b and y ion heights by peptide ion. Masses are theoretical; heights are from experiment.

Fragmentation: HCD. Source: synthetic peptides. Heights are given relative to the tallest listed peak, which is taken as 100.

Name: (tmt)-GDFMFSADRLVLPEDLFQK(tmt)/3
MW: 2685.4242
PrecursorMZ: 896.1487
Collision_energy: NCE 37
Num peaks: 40
287.192 14 b1
326.205 2 y3 2+
376.276 75 y1
402.219 100 b2
504.334 51 y2
549.287 26 b3
553.308 11 y7 2+
609.850 3 y8 2+
628.800 36 b9 2+
651.403 37 y3
680.328 34 b4
685.342 9 b10 2+
734.876 34 b11 2+
764.487 86 y4
791.418 31 b12 2+
793.977 54 y11 2+
827.396 29 b5
839.945 3 b13 2+
879.514 22 y5
887.009 3 y13 2+
904.466 12 b14 2+
914.428 17 b6
930.525 7 y14 2+
961.980 80 b15 2+
985.465 8 b7
1004.059 7 y15 2+
1008.556 7 y6
1018.522 10 b16 2+
1069.579 3 y16 2+
1092.056 9 b17 2+
1100.492 35 b8
1105.609 64 y7
1143.114 19 y17 2+
1156.085 6 b18 2+
1218.693 16 y8
1317.762 4 y9
1430.846 6 y10
1468.746 2 b11
1581.830 3 b12
1922.952 2 b15

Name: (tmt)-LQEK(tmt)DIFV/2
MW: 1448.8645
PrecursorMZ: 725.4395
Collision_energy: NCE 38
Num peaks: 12
265.155 2 y2
343.254 12 b1
471.313 6 b2
479.310 4 b4 2+
536.824 100 b5 2+
593.366 22 b6 2+
600.355 6 b3
666.900 16 b7 2+
850.524 5 y5
979.566 3 y6
1072.640 1 b5
1107.625 5 y7

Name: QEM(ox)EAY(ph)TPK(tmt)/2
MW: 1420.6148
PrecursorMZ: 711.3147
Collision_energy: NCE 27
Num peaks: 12
258.108 9 b2
376.276 11 y1
405.144 5 b3
444.725 5 y5 2+
473.328 100 y2
534.186 8 b4
574.376 61 y3
582.764 27 y7 2+
605.224 6 b5
817.406 47 y4
888.443 32 y5
1017.486 11 y6

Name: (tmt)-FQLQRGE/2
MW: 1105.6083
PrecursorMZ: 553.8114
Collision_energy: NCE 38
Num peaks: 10
148.060 11 y1
205.082 25 y2
361.183 9 y3
377.239 37 b1
451.774 62 b5 2+
505.297 100 b2
602.326 23 y5
618.381 69 b3
730.384 33 y6
746.440 54 b4

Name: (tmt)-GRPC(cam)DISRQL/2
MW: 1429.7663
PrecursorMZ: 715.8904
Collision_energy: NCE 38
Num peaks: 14
132.102 2 y1
260.160 4 y2
287.192 4 b1
408.205 23 b5 2+
443.293 32 b2
503.294 17 y4
508.263 4 b7 2+
572.798 4 y9 2+
586.314 57 b8 2+
616.378 100 y5
650.343 24 b9 2+
731.405 5 y6
815.403 75 b5
988.488 40 y8